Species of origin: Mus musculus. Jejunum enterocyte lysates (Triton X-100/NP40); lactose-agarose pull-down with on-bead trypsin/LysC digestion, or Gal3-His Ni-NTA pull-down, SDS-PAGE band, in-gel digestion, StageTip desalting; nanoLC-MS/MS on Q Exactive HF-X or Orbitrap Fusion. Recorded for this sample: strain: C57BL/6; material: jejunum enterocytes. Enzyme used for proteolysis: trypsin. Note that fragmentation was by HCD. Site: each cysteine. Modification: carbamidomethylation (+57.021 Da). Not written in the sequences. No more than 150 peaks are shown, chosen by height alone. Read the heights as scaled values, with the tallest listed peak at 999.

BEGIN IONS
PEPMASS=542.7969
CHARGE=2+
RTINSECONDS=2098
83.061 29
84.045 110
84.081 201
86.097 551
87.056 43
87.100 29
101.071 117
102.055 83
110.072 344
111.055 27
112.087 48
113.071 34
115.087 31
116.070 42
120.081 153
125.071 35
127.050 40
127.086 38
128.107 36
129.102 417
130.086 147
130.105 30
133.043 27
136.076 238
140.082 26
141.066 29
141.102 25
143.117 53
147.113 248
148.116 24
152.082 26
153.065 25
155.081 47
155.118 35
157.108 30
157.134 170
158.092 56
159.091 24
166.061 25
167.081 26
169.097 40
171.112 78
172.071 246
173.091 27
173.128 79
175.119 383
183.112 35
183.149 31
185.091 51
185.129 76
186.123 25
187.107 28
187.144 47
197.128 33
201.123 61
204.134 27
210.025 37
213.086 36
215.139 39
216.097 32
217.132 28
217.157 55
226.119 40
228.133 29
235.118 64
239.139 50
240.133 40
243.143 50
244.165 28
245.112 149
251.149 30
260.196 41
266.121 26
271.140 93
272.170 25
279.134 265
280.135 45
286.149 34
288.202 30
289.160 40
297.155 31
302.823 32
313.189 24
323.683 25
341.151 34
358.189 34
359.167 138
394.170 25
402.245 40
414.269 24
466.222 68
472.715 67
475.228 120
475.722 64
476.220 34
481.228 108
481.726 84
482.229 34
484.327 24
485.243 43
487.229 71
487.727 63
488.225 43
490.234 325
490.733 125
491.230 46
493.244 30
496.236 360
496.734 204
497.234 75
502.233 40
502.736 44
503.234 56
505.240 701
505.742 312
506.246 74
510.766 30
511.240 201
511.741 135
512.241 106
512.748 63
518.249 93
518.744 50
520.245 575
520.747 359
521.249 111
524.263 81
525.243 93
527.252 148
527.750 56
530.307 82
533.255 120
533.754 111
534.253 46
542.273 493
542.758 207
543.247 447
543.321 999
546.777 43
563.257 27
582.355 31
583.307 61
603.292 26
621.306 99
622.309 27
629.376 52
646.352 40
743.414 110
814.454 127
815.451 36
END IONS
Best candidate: GNVANVQINR
Certainty: very strong
Mods: none; Elemental formula: C44H77N17O15; Mass error: +0.7 ppm; Intensity explained: 15%; Cleavages seen: 8 of 9; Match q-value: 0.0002; Order not fixed by the main ion series: G1-N2
Peak identities:
  175.119 y1
  289.160 y2
  402.245 y3
  530.307 y4
  629.376 y5
  743.414 y6
  814.454 y7
  172.071 b2
  271.140 b3
  157.108 y1-H2O
  158.092 y1-NH3
  243.143 a3
  84.045 imm Q-NH3
  86.097 imm L/I
  87.056 imm N
  101.071 imm Q
  112.087 imm R-NH3
  87.100 imm L/I iso1
  815.451 y7 iso1